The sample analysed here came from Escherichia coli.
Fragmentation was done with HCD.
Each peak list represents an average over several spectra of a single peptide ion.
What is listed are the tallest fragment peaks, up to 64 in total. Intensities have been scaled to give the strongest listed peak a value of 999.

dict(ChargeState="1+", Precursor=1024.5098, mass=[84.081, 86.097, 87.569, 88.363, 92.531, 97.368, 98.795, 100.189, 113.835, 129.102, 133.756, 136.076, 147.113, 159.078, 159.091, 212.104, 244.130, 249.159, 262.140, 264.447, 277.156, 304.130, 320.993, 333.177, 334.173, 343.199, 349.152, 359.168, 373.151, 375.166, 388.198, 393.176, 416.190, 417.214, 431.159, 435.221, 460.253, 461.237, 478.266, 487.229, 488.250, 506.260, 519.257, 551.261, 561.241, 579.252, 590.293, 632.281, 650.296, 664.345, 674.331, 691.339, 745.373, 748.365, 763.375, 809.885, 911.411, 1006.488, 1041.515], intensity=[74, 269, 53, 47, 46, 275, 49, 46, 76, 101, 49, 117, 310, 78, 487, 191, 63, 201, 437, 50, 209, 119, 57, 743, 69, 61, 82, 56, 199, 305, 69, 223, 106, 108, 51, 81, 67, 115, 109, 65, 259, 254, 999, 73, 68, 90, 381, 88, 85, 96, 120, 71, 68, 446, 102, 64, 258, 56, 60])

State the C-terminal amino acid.
That is lysine (K).

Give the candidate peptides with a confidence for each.
IYGTAWADK - high, 99%

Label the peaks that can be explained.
{"Imm-K-NH3": 84.081, "Imm-L/I": 86.097, "y1-H2O+": 129.102, "Imm-Y": 136.076, "y1+": 147.113, "int GT": 159.078, "Imm-W": 159.091, "y2-H2O+": 244.130, "a2+": 249.159, "y2+": 262.140, "b2+": 277.156, "y3+": 333.177, "b3+": 334.173, "int TAW": 359.168, "int WAD": 373.151, "int YGTA": 393.176, "int GTAW": 416.190, "b4-H2O+": 417.214, "b4+": 435.221, "a5+": 478.266, "b5-H2O+": 488.250, "b5+": 506.260, "y4+": 519.257, "y5+": 590.293, "b6-H2O+": 674.331, "y6+": 691.339, "b7-H2O+": 745.373, "y7+": 748.365, "b7+": 763.375, "precursor-H2O+": 1006.488}

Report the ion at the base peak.
m/z 519.257 = y4+; the last 4 residues (WADK), charge 1+.

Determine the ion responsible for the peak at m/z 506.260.
You are looking at b5+ at m/z 506.260, which corresponds to the first 5 residues (IYGTA), charge 1+.

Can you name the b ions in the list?
b2, b3, b4, b5 and b7.

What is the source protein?
Threonine--tRNA ligase (thrS, P0A8M3), residues 218 to 226.